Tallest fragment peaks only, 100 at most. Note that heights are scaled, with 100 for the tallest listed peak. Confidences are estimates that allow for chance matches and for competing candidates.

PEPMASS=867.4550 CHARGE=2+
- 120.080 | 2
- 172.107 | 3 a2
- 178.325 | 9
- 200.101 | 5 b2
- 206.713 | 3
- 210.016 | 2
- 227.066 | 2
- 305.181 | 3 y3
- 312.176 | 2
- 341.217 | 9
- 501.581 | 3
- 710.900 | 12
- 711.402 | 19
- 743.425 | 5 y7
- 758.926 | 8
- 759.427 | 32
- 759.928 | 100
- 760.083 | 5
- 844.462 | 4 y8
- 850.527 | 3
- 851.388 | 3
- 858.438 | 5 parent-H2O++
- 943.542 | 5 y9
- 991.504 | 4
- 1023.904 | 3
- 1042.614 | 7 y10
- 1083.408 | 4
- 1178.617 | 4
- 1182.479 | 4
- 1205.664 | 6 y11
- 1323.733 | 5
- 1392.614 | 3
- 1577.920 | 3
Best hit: QASGGGAYVVTPLDITGK [0.90]
Monoisotopic mass: 1732.8996 Da

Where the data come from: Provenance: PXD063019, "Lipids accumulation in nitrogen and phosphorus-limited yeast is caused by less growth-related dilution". Organisms in this study: Yarrowia lipolytica and Rhodotorula toruloides. Conditions of this sample: strain: IFO0880; material: cells; method: label-free data-dependent acquisition, Orbitrap Fusion Lumos. Protein cleavage by trypsin. Fragment ions were generated by HCD.